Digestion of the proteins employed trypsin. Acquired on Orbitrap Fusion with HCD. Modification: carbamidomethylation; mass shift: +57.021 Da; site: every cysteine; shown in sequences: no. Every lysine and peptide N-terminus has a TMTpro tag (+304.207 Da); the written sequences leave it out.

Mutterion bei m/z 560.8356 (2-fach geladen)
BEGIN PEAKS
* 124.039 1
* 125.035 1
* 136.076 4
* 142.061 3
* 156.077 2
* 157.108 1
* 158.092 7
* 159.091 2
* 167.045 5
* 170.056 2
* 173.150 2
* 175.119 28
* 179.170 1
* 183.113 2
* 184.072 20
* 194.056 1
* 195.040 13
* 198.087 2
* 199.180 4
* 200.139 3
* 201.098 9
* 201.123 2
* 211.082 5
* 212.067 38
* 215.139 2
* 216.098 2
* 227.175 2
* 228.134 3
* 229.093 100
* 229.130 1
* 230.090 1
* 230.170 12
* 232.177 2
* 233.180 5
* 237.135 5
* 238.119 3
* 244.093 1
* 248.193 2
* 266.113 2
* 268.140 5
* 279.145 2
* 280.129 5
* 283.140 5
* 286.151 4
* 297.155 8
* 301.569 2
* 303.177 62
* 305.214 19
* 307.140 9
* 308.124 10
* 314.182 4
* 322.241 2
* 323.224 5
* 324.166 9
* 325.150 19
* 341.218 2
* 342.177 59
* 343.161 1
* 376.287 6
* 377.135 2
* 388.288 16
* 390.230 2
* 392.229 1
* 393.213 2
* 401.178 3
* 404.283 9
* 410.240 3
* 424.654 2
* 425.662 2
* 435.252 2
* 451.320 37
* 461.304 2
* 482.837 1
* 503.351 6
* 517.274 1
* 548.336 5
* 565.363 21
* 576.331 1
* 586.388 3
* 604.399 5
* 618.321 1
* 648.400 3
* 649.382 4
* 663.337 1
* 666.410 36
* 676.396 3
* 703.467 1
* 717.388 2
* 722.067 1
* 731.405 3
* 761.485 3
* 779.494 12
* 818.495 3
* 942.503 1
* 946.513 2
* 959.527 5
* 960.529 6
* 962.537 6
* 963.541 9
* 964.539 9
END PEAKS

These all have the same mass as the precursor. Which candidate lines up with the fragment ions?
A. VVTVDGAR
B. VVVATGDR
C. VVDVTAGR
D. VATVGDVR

Pick A, VVTVDGAR. Matched b and y ions: 10 for A, 5 for B, 7 for C and 3 for D.

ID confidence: confident, 99%
Annotation:
y3+ 303.177
y1+ 175.119
intact tag 305.214
b1+ 404.283
y1-NH3+ 158.092
a1+ 376.287
b2+ 503.351
b3+ 604.399
y3-NH3+ 286.151
y4-NH3+ 401.178
b3-H2O+ 586.388
b5+ 818.495
y7+ 717.388
b4+ 703.467
y1-H2O+ 157.108
y5+ 517.274
y6+ 618.321
y2-NH3+ 229.130